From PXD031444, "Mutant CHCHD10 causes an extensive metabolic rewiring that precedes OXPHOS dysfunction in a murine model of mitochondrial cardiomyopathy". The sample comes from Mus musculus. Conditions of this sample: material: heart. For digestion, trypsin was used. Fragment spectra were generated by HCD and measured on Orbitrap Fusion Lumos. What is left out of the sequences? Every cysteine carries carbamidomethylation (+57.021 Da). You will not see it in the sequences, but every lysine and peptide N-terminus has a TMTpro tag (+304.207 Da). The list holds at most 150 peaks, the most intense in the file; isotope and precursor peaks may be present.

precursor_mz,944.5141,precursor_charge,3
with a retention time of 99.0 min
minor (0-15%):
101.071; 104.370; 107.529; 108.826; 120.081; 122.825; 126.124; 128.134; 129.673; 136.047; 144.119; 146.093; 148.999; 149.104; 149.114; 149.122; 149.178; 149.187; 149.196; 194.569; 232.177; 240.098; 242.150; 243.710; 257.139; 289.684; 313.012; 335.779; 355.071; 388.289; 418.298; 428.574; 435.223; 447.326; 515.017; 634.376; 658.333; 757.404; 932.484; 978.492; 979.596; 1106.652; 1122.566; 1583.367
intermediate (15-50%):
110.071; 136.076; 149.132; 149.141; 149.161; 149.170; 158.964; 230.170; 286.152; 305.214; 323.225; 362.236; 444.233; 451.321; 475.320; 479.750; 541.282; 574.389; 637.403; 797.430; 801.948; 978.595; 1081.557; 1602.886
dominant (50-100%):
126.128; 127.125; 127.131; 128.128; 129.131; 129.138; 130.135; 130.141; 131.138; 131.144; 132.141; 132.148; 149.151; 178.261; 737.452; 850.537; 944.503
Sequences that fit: {"GLVYIQQTDDSLIHFCWK": "90%"}
Calculated monoisotopic mass: 2830.4973 Da; Cleavages seen: 11 of 17; Neutral mass: 2830.520 Da
Fragment ions:
* 101.071 = immonium Q
* 110.071 = immonium H
* 120.081 = immonium F
* 126.124 = reporter
* 126.128 = reporter
* 127.125 = reporter
* 127.131 = reporter
* 128.128 = reporter
* 128.134 = reporter
* 129.131 = reporter
* 129.138 = reporter
* 130.135 = reporter
* 130.141 = reporter
* 131.138 = reporter
* 131.144 = reporter
* 132.141 = reporter
* 132.148 = reporter
* 136.076 = immonium Y
* 305.214 = cleaved tag
* 362.236 = b1
* 447.326 = a2
* 451.321 = y1
* 475.320 = b2
* 541.282 = y5^2
* 574.389 = b3
* 637.403 = y2
* 737.452 = b4
* 797.430 = y3
* 850.537 = b5
* 944.503 = prec^3
* 978.595 = b6
* 979.596 = b6 13C
* 1081.557 = y5
* 1106.652 = b7